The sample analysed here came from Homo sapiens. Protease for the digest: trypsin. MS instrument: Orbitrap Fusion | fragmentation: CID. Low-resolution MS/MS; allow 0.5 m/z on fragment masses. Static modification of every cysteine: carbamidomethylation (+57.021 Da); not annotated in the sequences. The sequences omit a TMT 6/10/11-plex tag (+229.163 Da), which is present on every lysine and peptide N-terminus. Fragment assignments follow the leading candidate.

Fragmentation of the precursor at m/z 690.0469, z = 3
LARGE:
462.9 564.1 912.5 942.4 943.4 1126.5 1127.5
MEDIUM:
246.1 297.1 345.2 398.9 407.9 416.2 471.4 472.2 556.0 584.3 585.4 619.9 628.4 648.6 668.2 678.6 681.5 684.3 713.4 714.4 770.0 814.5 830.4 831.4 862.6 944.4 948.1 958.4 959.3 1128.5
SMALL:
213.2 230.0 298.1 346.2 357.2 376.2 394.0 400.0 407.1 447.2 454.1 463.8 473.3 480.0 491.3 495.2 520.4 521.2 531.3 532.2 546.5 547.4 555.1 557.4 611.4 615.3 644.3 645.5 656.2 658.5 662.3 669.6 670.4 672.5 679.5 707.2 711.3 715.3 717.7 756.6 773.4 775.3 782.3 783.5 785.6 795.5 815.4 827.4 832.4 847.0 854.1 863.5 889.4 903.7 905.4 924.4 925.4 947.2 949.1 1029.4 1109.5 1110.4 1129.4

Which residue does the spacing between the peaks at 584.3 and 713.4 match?
The spacing comes out at 129.1. That corresponds to glutamate (E), residue mass 129.0.

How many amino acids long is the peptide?
The peptide is 18 residues long.

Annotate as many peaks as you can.
564.1 is y(11)++; 942.4 is b(7); 943.4 is b(7) M+1; 912.5 is b(16)++; 1126.5 is y(11); 713.4 is b(5); 830.4 is y(8); 678.6 is y(13)++; 831.4 is y(8) M+1; 714.4 is b(5) M+1; 407.9 is b(6)++; 584.3 is b(4); 862.6 is b(15)++; 684.3 is precursor-H2O+++; 471.4 is b(3) or y(9)-NH3++; 556.0 is b(9)++; 648.6 is b(11)++; 246.1 is y(2); 585.4 is b(4) M+1; 958.4 is y(9); 345.2 is y(3); 416.2 is y(4); 814.5 is b(6); 531.3 is y(5); 773.4 is y(7); 644.3 is y(6); 815.4 is b(6) M+1; 1029.4 is y(10)

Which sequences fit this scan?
{"AVAIETQPAQGELDAVAR": 0.99}

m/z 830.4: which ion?
What appears at m/z 830.4 is y(8), namely the last 8 residues (GELDAVAR), charge 1+.

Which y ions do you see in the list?
y2, y3, y4, y5, y6, y7, y8, y9, y10, y11 and y13.

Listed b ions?
b4, b5, b6, b7, b9, b11, b15 and b16.